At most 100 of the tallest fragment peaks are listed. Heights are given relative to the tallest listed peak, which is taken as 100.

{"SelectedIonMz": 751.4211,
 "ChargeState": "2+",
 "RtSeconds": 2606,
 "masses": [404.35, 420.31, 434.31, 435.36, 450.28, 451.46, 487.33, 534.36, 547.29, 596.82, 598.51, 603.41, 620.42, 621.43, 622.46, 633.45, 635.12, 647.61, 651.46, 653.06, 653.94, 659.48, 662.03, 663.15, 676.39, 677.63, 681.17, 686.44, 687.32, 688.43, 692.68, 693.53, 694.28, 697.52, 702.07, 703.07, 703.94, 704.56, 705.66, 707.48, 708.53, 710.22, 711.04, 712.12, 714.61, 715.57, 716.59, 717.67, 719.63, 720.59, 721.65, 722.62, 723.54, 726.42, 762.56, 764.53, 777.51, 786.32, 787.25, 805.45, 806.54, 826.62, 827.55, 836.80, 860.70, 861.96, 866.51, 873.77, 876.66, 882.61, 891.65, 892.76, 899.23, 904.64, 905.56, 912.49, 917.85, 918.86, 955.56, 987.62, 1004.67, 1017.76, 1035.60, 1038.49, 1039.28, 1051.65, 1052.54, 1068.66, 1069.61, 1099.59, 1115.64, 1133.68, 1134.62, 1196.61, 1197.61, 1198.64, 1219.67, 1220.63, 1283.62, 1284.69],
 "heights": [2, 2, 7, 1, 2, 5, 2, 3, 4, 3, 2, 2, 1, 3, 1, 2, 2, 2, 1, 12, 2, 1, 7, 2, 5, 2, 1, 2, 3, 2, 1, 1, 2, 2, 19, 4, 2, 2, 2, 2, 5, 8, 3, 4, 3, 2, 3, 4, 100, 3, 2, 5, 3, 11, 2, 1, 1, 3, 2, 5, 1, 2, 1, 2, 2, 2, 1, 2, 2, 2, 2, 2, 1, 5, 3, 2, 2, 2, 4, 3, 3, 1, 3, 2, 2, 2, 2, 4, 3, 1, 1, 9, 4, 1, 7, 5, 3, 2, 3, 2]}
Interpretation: [+304.2054]-ELEEVM[+15.9949]K[+304.2054], probability 0.90
Elemental formula: C51[13C]14H112N14[15N]2O21S
Theoretical neutral mass: 1500.8319 Da
Matched intensity: 9%
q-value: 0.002
From protein: Splicing regulatory glutamine/lysine-rich protein 1 (Srek1, Q9JKL7)
Precursor neutral mass: 1500.828 Da
Order taken from the database: none
Assigned peaks:
m/z 451.46: y1
m/z 676.39: b3
m/z 697.52: y3
m/z 805.45: b4
m/z 806.54: b4+i
m/z 904.64: b5
m/z 905.56: b5+i
m/z 955.56: y5
m/z 1068.66: y6
m/z 1069.61: y6+i

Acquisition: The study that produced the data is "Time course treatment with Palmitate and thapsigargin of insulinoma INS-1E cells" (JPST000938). Sample organism: Rattus rattus. Proteins were cut into peptides with trypsin. Spectra were recorded on LTQ Orbitrap Velos using CID fragmentation. Fragment masses are of low resolution, good to about 0.5 m/z.